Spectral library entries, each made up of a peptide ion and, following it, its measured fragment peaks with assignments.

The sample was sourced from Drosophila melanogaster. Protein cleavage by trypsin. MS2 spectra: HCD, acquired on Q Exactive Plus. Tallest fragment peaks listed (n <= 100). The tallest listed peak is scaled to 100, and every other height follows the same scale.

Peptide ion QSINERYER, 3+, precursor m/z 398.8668
```
83.061 <3>
84.045 <20> "immonium E-H2O"
84.081 <26>
86.097 <68> "immonium L/I"
87.056 <7> "immonium N"
97.170 <6>
99.056 <3>
101.072 <13> "a_1"
102.055 <5> "immonium E"
110.072 <17>
112.087 <5> "immonium R-NH3"
116.071 <4>
120.081 <26>
126.055 <4>
127.087 <18>
129.102 <45>
130.086 <5>
132.081 <3>
136.076 <10> "immonium Y"
143.082 <3>
147.113 <10>
155.070 <3>
158.093 <5> "y_1-NH3"
159.113 <7>
161.092 <10>
171.077 <9>
171.113 <3>
173.129 <4> "internal SI-CO"
175.016 <5>
175.087 <3>
175.119 <18> "y_1"
185.165 <4>
187.086 <6>
188.103 <3> "a_2"
189.087 <7>
198.088 <4> "b_2-H2O"
199.071 <6> "b_2-NH3"
201.123 <3> "internal SI"
216.098 <7> "b_2"
223.108 <8>
231.146 <4>
239.114 <5>
240.134 <5>
251.151 <3>
258.160 <10>
276.171 <3>
286.155 <5>
288.204 <3>
288.659 <3>
294.667 <5>
312.167 <6> "y_4++"
318.178 <4>
329.520 <3>
340.142 <3>
345.703 <3>
352.198 <3>
362.165 <6>
367.683 <7> "y_5-H2O++"
376.687 <12> "y_5++"
382.955 <3>
386.860 <3>
387.205 <4>
387.527 <3>
392.864 <100> "precursor-H2O+++"
392.890 <3>
395.195 <3>
411.201 <4>
424.703 <3> "y_6-H2O++"
425.194 <6> "y_6-NH3++"
429.711 <8>
433.710 <59> "y_6++"
433.740 <3>
438.251 <4>
439.194 <11>
446.224 <8> "b_7++"
446.273 <4>
449.753 <6>
451.266 <3>
451.758 <3>
452.239 <6>
454.717 <6>
459.261 <3>
461.284 <4>
467.225 <5> "y_3"
474.215 <3>
481.741 <3> "y_7-NH3++"
490.252 <22> "y_7++"
493.275 <6>
493.773 <7>
510.223 <26>
522.806 <7>
533.769 <15> "y_8++"
544.321 <3>
575.315 <4>
576.312 <10>
588.325 <4>
589.284 <14>
632.304 <10>
689.394 <5>
696.303 <29>
```
Confidence: almost certain, 99%

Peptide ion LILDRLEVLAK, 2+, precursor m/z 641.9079
```
91.272 <5>
97.169 <6>
101.071 <14>
102.055 <12> "immonium E"
104.053 <42>
110.072 <13>
114.092 <6>
115.087 <5>
120.081 <46>
129.066 <12>
129.102 <56> "y_1-H2O"
130.065 <4>
130.086 <21> "y_1-NH3"
136.076 <40>
141.102 <5>
147.077 <5>
147.113 <54> "y_1"
148.076 <6>
157.134 <8>
159.113 <27>
160.079 <30>
169.097 <6>
173.128 <7>
175.119 <21>
183.150 <8>
185.128 <5>
185.165 <5>
187.071 <6>
187.108 <9>
197.129 <6>
199.144 <7>
199.181 <29> "a_2"
200.139 <6> "y_2-H2O"
201.123 <25> "y_2-NH3"
205.101 <29>
209.129 <8>
211.144 <4>
212.103 <6>
213.160 <6>
215.085 <7>
215.139 <8>
217.082 <7>
218.150 <40> "y_2"
221.129 <7>
226.119 <6>
227.139 <9>
227.175 <20> "b_2"
229.118 <5>
233.096 <27>
233.165 <10>
240.098 <15>
244.166 <7>
249.124 <5>
249.160 <4>
258.109 <8>
288.203 <9>
311.139 <7>
330.112 <24>
330.166 <9>
331.233 <10> "y_3"
339.133 <4>
348.122 <62>
368.158 <4>
403.176 <6>
414.768 <5> "y_7++"
415.199 <5>
430.303 <6> "y_4"
433.212 <24>
451.193 <5>
454.302 <6>
461.205 <6>
545.341 <35>
585.366 <4> "y_10++"
652.345 <5>
668.390 <15>
674.383 <41>
717.926 <6>
741.910 <5>
757.457 <8>
768.447 <5>
768.951 <6>
821.452 <100>
828.531 <5> "y_7"
829.460 <5>
829.957 <5>
853.513 <16> "b_7"
870.540 <6>
915.522 <5>
934.534 <23>
952.585 <31> "b_8"
1037.669 <7> "a_9"
1049.563 <43>
1054.453 <5>
1056.641 <13> "y_9"
1065.667 <30> "b_9"
1094.632 <7>
1108.706 <7> "a_10"
1136.704 <23> "b_10"
1150.613 <16>
1154.709 <5>
```
Confidence: almost certain, 99%

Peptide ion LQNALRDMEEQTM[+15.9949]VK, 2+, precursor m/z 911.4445
```
129.066 <2>
129.102 <8> "y_1-H2O"
130.086 <2> "y_1-NH3"
133.942 <2>
136.076 <4>
146.538 <2>
147.113 <7> "y_1"
164.116 <2>
167.293 <2>
168.411 <2>
175.119 <6>
175.460 <2>
216.723 <2>
226.118 <2>
230.940 <2>
234.146 <2>
237.135 <3>
242.150 <2> "b_2"
244.094 <2>
244.165 <4>
246.181 <3> "y_2"
252.888 <2>
268.128 <2>
286.680 <2>
299.172 <2>
329.218 <3> "y_3-CH4SO"
342.724 <2>
356.193 <2> "b_3"
387.225 <3>
393.216 <5> "y_3"
433.956 <2>
542.271 <2>
609.298 <3>
622.327 <3> "y_5"
667.215 <3>
679.382 <3> "b_6-NH3"
744.775 <3>
765.037 <2>
794.389 <4>
815.385 <3>
815.721 <3>
816.048 <3>
831.901 <3>
834.469 <2>
870.438 <4>
870.936 <5>
878.939 <3>
879.447 <100> "precursor-CH4SO++"
893.442 <3>
893.927 <3>
897.833 <5>
901.439 <4>
902.445 <7> "precursor-H2O++"
982.471 <2>
1037.446 <2>
1046.997 <2>
1071.528 <2> "b_9"
1107.564 <3>
1138.510 <3>
1144.598 <3>
1164.525 <2>
1200.565 <4> "b_10"
1224.013 <2>
1241.580 <3>
1328.623 <4> "b_11"
1429.684 <3> "b_12"
1430.656 <3>
1567.313 <3>
```
Confidence: almost certain, 99%

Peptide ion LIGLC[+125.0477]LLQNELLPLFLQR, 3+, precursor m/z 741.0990
```
169.086 <1>
175.119 <5> "y_1"
183.149 <8> "internal LP-CO"
199.181 <9> "a_2"
201.069 <1>
211.144 <5> "internal LP"
215.139 <1> "internal EL-CO"
216.098 <2> "internal NE-CO"
223.995 <1>
226.082 <3> "internal NE-H2O"
227.175 <5> "b_2"
242.150 <2> "internal LQ"
243.109 <2> "internal QN"
243.134 <1> "internal EL"
244.093 <5> "internal NE"
284.197 <3> "b_3"
299.061 <1>
303.179 <2> "y_2"
314.153 <1> "internal LC[+125.0477]-CO"
329.258 <1>
342.148 <1> "internal LC[+125.0477]"
343.274 <2>
353.218 <1>
355.125 <1>
357.176 <2> "internal NEL"
358.213 <2> "internal PLF"
369.287 <1> "a_4"
372.152 <2> "internal QNE"
387.237 <21> "y_6++"
397.281 <1> "b_4"
399.170 <2> "internal GLC[+125.0477]"
416.262 <4> "y_3"
443.779 <3> "y_7++"
468.209 <1>
485.235 <2> "internal LQNE"
512.255 <3> "internal IGLC[+125.0477]"
547.308 <1>
563.330 <17> "y_4"
580.318 <1>
581.292 <1>
597.343 <3> "a_5"
598.319 <2>
611.830 <4>
625.338 <7> "b_5"
676.415 <8> "y_5"
692.326 <2>
693.400 <1>
694.802 <2>
695.305 <2>
707.383 <1>
710.427 <2> "a_6"
738.422 <8> "b_6"
753.396 <1>
756.440 <3> "y_6-NH3"
763.356 <2>
773.467 <100> "y_6"
820.463 <1>
823.512 <2> "a_7"
826.377 <2>
849.452 <1>
851.505 <4> "b_7"
866.482 <2>
876.443 <1>
886.551 <17> "y_7"
979.455 <2>
979.565 <5> "b_8"
996.482 <4>
999.636 <9> "y_8"
1017.575 <2>
1076.582 <1> "b_9-NH3"
1092.542 <2>
1093.615 <4> "b_9"
1109.563 <3>
1112.483 <2>
1128.681 <1> "y_9"
1194.656 <1> "a_10"
1204.637 <1> "b_10-H2O"
1205.624 <4> "b_10-NH3"
1222.650 <16> "b_10"
1242.722 <2> "y_10"
1318.711 <3> "b_11-NH3"
1335.738 <4> "b_11"
```
Confidence: almost certain, 99%

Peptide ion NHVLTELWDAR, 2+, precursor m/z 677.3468
```
97.168 <9>
97.172 <5>
101.071 <8>
102.056 <8> "immonium E"
110.072 <20> "immonium H"
111.502 <5>
112.087 <3> "immonium R-NH3"
120.081 <9>
129.103 <40>
130.087 <6>
136.076 <20>
141.102 <4>
147.113 <20>
157.097 <5>
157.134 <4>
173.092 <3>
175.119 <15> "y_1"
183.113 <7>
185.129 <6>
185.165 <10>
197.128 <4>
199.108 <5>
200.139 <4>
201.123 <5>
209.129 <4>
209.140 <5> "internal HV-CO"
211.108 <7>
218.150 <8>
224.114 <4> "a_2"
226.118 <4>
227.103 <4>
228.134 <14>
234.145 <7>
235.083 <38> "b_2-NH3"
237.135 <5> "internal HV"
243.109 <6>
246.156 <46> "y_2"
252.109 <100> "b_2"
300.135 <3>
306.157 <5>
333.167 <8> "b_3-H2O"
334.151 <14> "b_3-NH3"
339.166 <4> "b_6-NH3++"
351.178 <50> "b_3"
351.198 <4>
356.193 <10>
371.193 <4>
404.227 <4>
407.228 <5>
428.250 <8>
447.235 <4> "b_4-NH3"
464.263 <8> "b_4"
477.595 <4>
533.749 <5>
538.263 <7>
542.755 <4>
547.262 <5> "y_4"
585.831 <4>
595.318 <4>
600.318 <4>
611.288 <6>
620.329 <9> "y_10++"
651.316 <9>
652.351 <4>
655.986 <4>
660.335 <7>
661.350 <4>
668.343 <4> "precursor-H2O++"
668.837 <7> "precursor-NH3++"
669.339 <9> "precursor-NH3++ 13C"
694.352 <4> "b_6"
698.342 <4>
704.435 <11>
715.888 <32>
717.378 <4>
740.334 <6>
744.406 <5>
746.871 <14>
762.417 <10>
771.406 <6>
771.907 <6>
779.441 <4>
780.408 <8>
789.389 <10> "y_6"
796.422 <3>
796.886 <4>
802.388 <4>
811.391 <10>
836.952 <8>
841.381 <5>
868.902 <8>
869.407 <12>
875.500 <7>
890.438 <31> "y_7"
892.471 <5>
932.953 <4>
958.006 <4>
1003.520 <85> "y_8"
1102.589 <52> "y_9"
1108.540 <3> "b_9"
```
Confidence: almost certain, 99%

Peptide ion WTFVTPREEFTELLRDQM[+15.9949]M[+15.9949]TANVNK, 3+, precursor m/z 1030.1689
```
214.118 <2>
215.139 <2>
226.119 <5>
243.145 <3> "y_2-H2O"
244.129 <3> "y_2-NH3"
261.156 <17> "y_2"
272.172 <2>
286.140 <3>
288.134 <3> "b_2"
336.119 <8>
360.224 <4> "y_3"
381.250 <2>
399.224 <4>
404.181 <2>
417.194 <2> "b_3-H2O"
421.209 <5>
449.203 <6>
474.267 <6> "y_4"
534.294 <7>
562.288 <6>
576.300 <2>
749.863 <7>
783.393 <3> "y_13++"
854.407 <4>
900.461 <2>
914.478 <2>
922.121 <2>
939.589 <2>
943.452 <5>
953.493 <4> "b_15++"
959.486 <2>
978.827 <3>
985.492 <2>
987.502 <28>
989.155 <2>
994.154 <2>
997.485 <3>
998.142 <2>
1002.832 <4>
1008.501 <3>
1008.725 <3>
1008.835 <100> "precursor-CH4SO+++"
1011.526 <6>
1012.015 <6>
1015.167 <2>
1015.487 <5>
1016.160 <9>
1019.141 <2>
1020.511 <4>
1021.051 <9>
1021.544 <14>
1023.499 <2>
1024.162 <7> "precursor-H2O+++"
1024.497 <14> "precursor-NH3+++"
1055.520 <2>
1061.554 <2>
1062.071 <7>
1062.773 <2>
1068.483 <3> "y_9"
1075.546 <4>
1110.555 <2>
1112.569 <5>
1117.586 <3>
1149.054 <2>
1190.583 <2>
1211.131 <2>
1216.600 <2>
1222.074 <2> "b_19++"
1223.582 <2>
1227.590 <4> "y_20++"
1240.602 <2>
1254.602 <3>
1272.611 <4>
1276.123 <3>
1308.104 <6>
1308.622 <7>
1309.581 <3>
1310.619 <4>
1321.117 <2>
1326.666 <3>
1327.648 <3> "y_22++"
1333.139 <7>
1350.672 <2>
1365.150 <7> "b_22++"
1368.680 <5>
1382.673 <8>
1401.182 <3> "y_23++"
1405.690 <2>
1407.687 <2>
1414.678 <10> "b_23++"
1439.700 <4>
1440.191 <9>
1453.733 <2>
1464.676 <3>
1471.691 <6> "b_24++"
1480.700 <2>
1498.720 <32>
1523.707 <3> "b_12"
1560.769 <2>
2813.865 <4>
```
Confidence: almost certain, 99%